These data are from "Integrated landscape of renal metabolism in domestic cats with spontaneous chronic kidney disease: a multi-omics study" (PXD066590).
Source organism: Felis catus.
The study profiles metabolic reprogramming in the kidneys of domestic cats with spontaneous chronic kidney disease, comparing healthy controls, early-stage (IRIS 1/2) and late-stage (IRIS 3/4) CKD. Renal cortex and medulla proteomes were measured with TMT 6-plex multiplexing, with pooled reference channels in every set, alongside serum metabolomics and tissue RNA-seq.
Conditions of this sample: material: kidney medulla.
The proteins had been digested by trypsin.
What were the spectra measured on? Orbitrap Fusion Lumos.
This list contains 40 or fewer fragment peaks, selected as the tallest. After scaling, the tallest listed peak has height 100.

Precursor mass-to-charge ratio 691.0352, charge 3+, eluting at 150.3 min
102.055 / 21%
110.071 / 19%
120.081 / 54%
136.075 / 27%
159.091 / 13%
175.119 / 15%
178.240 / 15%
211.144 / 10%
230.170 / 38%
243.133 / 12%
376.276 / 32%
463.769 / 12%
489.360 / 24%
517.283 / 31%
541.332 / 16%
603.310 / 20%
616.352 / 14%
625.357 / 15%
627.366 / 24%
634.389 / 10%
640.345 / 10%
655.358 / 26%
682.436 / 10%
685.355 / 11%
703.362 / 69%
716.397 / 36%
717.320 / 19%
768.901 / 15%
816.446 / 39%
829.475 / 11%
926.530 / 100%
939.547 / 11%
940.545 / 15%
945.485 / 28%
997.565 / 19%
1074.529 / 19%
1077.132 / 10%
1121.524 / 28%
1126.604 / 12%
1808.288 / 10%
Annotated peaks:
* 926.530 = y8+
* 703.362 = b4+
* 816.446 = b5+
* 230.170 = cleaved tag
* 716.397 = y6+
* 517.283 = b3+
* 945.485 = b6+
* 102.055 = imm E
* 603.310 = y5+
* 1074.529 = b7+
* 997.565 = y9+
* 175.119 = y1+
* 768.901 = y13-H2O++
* 159.091 = imm W
* 243.133 = internal LE
* 1126.604 = y10+
* 463.769 = y8++
* 685.355 = precursor-NH3+++
* 829.475 = y7+
* 211.144 = internal PL
Candidate sequences:
1. (+229.16)-EASWLEEAPLLEEAVR - 0.99
Modifications: a TMT 6/10/11-plex tag on the N-terminus; Explained intensity: 58%; Organism: Felis catus; Precursor neutral mass: 2070.084 Da